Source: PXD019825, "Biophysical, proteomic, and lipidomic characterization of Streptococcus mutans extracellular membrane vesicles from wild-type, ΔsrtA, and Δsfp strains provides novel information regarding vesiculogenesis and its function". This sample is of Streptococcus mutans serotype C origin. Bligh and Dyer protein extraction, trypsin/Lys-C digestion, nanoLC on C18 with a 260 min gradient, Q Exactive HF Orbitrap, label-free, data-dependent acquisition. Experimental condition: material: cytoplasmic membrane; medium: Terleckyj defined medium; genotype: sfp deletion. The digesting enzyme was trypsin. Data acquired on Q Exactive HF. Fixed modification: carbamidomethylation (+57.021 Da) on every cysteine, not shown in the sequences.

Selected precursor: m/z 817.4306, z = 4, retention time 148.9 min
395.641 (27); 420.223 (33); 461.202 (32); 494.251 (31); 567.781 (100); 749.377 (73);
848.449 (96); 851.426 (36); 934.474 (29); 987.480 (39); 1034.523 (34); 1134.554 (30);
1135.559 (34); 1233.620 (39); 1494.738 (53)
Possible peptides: {"IVPAQVHEDPLFVVVEPFSEWVVETAAMK": 0.60}
Neutral mass: 3265.693 Da
Annotation:
420.223: y4
461.202: int(EPFS)
749.377: y7
848.449: y8
1034.523: y9